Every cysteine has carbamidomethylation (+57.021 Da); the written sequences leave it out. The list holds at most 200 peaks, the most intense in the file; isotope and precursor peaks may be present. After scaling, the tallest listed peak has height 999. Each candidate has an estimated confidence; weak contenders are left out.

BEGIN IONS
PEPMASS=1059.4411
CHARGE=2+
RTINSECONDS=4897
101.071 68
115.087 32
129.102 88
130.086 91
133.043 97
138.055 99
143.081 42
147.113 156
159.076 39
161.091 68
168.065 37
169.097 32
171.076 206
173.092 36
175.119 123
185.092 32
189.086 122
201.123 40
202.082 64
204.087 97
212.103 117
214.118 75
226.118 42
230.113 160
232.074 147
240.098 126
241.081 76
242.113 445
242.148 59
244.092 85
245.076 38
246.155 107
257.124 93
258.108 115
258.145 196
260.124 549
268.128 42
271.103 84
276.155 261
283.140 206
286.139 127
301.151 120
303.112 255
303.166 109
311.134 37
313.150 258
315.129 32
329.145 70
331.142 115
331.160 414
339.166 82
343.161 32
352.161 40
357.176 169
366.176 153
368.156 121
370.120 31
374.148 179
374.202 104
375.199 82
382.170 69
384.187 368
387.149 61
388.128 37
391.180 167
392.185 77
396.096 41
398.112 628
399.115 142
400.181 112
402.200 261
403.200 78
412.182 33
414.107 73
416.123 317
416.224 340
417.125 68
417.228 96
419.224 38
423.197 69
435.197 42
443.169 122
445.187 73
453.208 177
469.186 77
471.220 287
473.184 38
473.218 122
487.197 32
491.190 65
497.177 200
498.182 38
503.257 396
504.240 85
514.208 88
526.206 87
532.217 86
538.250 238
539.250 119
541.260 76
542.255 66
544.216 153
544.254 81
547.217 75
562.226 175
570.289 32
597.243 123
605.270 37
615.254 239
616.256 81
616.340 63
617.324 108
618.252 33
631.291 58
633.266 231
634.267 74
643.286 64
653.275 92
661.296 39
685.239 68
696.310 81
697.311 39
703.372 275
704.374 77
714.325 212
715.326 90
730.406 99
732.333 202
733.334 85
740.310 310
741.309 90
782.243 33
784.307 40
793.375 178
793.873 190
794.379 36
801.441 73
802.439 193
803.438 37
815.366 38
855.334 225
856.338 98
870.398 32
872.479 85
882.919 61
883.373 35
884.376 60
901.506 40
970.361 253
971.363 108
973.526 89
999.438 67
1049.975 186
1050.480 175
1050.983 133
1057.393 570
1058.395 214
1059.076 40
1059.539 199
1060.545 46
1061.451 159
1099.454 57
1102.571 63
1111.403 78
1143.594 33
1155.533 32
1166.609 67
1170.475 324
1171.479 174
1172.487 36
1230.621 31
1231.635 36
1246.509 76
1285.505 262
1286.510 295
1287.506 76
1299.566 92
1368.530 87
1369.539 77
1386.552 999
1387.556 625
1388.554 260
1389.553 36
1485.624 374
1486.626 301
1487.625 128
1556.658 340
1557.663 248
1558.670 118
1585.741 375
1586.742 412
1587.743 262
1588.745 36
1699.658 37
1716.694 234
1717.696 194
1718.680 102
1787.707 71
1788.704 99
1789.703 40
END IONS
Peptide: TSAAACAVTDLSDDSDFDEK
Probability correct: 99%
PTMs: only the fixed ones
Mass error: -3.1 ppm
Explained intensity: 54%
From protein: Something about silencing protein 10 (UTP3, Q9NQZ2)
Location: 354-373
Organism: Homo sapiens
Precursor neutral mass: 2116.868 Da
Order not shown by the fragments: T1-S2
Peaks accounted for: 1386.552 y12 | 1387.556 y12 isotope | 1057.393 y9 | 260.124 b3 | 242.113 b3-H2O | 331.160 b4 | 1485.624 y13 | 384.187 b5-H2O | 1556.658 y14 | 1170.475 y10 | 740.310 y6 | 1486.626 y13 isotope | 1286.510 y11 isotope | 1285.505 y11 | 276.155 y2 | 402.200 b5 | 1388.554 y12 2nd isotope | 313.150 b4-H2O | 303.112 int. AAC | 970.361 y8 | 1557.663 y14 isotope | 615.254 b7-H2O | 538.250 y4 | 1716.694 y15 | 633.266 b7 | 855.334 y7 | 1058.395 y9 isotope | 714.325 b8-H2O | 171.076 b2-H2O | 732.333 b8 | 258.145 y2-H2O | 1717.696 y15 isotope | 374.148 int. AAAC | 562.226 b6 | 1171.479 y10 isotope | 391.180 y3 | 230.113 int. SAA | 147.113 y1 | 544.216 b6-H2O | 232.074 int. AC | 1487.625 y13 2nd isotope | 189.086 b2 | 301.151 int. SAAA | 539.250 y4 isotope | 1558.670 y14 2nd isotope | 212.103 int. SAA-H2O | 331.142 int. CAV | 303.166 a4 | 971.363 y8 isotope | 374.202 a5 | 856.338 y7 isotope | 133.043 C(cam) immonium | 653.275 y5 | 130.086 y1-NH3 | 715.326 b8-H2O isotope | 741.309 y6 isotope | 129.102 y1-H2O | 1368.530 y12-H2O | 733.334 b8 isotope | 616.256 b7-H2O isotope | 403.200 b5 isotope | 392.185 y3 isotope | 1369.539 y12-H2O isotope | 1287.506 y11 2nd isotope | 214.118 int. AAA | 634.267 b7 isotope | 161.091 a2 | 143.081 int. AA | 201.123 int. VT | 159.076 int. SA | 245.076 int. DE | 815.366 b9-H2O | 1699.658 y15-NH3 | 605.270 a7 | 1389.553 y12 3rd isotope | 1172.487 y10 2nd isotope | 115.087 int. AA-CO

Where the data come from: Sample organism: Homo sapiens. Experimental condition: method: strong cation exchange fractionation; extract: strong cation exchange peptide fraction; fraction: SCX fraction 2. Digestion of the proteins employed trypsin. Fragmentation: HCD.